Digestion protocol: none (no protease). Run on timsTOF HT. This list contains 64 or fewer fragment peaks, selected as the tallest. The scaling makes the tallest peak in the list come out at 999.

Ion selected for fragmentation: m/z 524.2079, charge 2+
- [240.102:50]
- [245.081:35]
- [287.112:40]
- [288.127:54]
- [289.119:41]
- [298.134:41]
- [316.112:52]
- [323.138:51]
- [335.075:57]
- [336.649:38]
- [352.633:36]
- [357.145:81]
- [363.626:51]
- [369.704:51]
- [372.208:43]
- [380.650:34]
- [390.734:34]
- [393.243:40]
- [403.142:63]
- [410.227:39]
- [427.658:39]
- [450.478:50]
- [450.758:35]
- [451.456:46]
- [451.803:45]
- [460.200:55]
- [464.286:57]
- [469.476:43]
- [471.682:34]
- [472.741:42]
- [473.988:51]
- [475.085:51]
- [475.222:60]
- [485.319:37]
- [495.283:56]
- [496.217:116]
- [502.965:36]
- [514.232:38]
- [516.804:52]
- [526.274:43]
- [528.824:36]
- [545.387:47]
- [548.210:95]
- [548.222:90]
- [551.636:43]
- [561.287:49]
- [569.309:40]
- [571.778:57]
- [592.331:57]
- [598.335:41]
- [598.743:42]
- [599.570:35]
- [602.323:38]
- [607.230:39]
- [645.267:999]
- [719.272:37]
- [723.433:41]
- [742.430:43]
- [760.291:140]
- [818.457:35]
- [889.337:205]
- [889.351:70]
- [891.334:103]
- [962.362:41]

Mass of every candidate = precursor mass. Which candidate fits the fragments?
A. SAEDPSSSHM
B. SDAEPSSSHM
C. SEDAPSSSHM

Select A (SAEDPSSSHM). For the b and y ions, the match counts are 8 for A, 5 for B and 5 for C.

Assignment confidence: secure
Annotation: 645.267 [y6] | 889.337 [y8] | 760.291 [y7] | 496.217 [int(PSSSH)] | 548.210 [y5] | 403.142 [b4] | 316.112 [int(AED)] | 323.138 [y6++] | 287.112 [y2] | 471.682 [y9-H2O++] | 380.650 [y7++]